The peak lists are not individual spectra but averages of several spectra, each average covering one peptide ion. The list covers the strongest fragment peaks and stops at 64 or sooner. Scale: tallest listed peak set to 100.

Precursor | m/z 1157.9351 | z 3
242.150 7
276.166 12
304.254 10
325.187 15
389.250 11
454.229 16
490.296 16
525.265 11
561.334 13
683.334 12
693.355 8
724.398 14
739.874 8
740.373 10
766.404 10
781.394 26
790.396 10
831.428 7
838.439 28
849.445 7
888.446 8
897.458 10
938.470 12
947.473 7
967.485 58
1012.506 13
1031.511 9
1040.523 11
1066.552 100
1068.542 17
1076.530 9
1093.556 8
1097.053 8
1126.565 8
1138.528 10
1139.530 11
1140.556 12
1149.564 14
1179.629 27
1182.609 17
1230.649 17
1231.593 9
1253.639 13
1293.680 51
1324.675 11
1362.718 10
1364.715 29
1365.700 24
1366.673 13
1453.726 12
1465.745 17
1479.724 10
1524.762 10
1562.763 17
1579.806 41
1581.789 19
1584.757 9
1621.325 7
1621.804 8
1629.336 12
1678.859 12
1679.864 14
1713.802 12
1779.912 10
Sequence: TLPLNEALQWHFELTVNTANIVENYATLTR (prob. 99%)
Monoisotopic mass: 3470.7834 Da; Intensity explained: 63%; Bonds covered: 16 of 29; Protein's organism: Escherichia coli; Residues the ladder does not order: T1-L2, P3-E13, V16-N17, T29-R30
Explained peaks: 242.150 is int. LQ | 276.166 is y2 | 325.187 is int. PLN | 389.250 is y3 | 454.229 is int. PLNE | 490.296 is y4 | 525.265 is y9-NH3^2 | 561.334 is y5 | 724.398 is y6 | 781.394 is b13-H2O^2 | 790.396 is b13^2 | 831.428 is y15-NH3^2 | 838.439 is y7 | 888.446 is b15-H2O^2 | 897.458 is b15^2 | 938.470 is b16-NH3^2 | 967.485 is y8 | 1066.552 is y9 | 1076.530 is y19-NH3^2 | 1179.629 is y10 | 1293.680 is y11 | 1364.715 is y12 | 1365.700 is b24-H2O^2 | 1465.745 is y13 | 1562.763 is b13-NH3 | 1579.806 is b13 | 1629.336 is y28^2 | 1678.859 is y15 | 1679.864 is y15 13C | 1779.912 is y16

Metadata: The sample under study is from Escherichia coli. Precursors were fragmented using HCD.